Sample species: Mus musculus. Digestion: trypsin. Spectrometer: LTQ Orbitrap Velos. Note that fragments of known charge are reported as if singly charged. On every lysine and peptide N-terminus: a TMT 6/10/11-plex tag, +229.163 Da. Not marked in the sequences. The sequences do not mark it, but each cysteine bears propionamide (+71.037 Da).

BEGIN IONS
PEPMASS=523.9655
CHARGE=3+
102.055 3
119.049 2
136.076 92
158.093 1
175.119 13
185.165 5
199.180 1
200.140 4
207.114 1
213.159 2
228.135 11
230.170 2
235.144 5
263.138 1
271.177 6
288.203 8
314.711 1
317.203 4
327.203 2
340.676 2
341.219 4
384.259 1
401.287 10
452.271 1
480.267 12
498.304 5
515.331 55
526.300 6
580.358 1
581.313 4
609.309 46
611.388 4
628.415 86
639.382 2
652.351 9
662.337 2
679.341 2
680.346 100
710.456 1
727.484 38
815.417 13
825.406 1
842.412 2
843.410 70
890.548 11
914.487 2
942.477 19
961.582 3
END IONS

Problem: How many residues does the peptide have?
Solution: 11 residues in total.

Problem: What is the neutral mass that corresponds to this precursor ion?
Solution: 1568.875 Da. Working: subtract the proton mass 1.00728 from the m/z, then multiply by 3.

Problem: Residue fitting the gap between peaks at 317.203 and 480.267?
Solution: A gap of 163.064 fits tyrosine (Y), residue mass 163.063.

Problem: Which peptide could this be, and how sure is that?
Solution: SYEAYVLNIIR
Match probability: 99%
Lower-ranked matches: none close

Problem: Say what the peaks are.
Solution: imm(E) = 102.055, imm(Y) = 136.076, y1-NH3 = 158.093, y1 = 175.119, int(VL-CO) = 185.165, int(LN-CO) = 200.140, int(VL) = 213.159, int(LN) = 228.135, cleaved tag = 230.170, int(YV-CO) = 235.144, int(YV) = 263.138, y2-NH3 = 271.177, y2 = 288.203, y5++ = 314.711, b1 = 317.203, int(VLN) = 327.203, int(LNI) = 341.219, y3-NH3 = 384.259, y3 = 401.287, a2 = 452.271, b2 = 480.267, y4-NH3 = 498.304, y4 = 515.331, a3 = 581.313, b3 = 609.309, y5-NH3 = 611.388, y5 = 628.415, a4 = 652.351, b4-H2O = 662.337, b4 = 680.346, y6-NH3 = 710.456, y6 = 727.484, a5 = 815.417, b5-H2O = 825.406, b5 = 843.410, y7 = 890.548, a6 = 914.487, b6 = 942.477, y8 = 961.582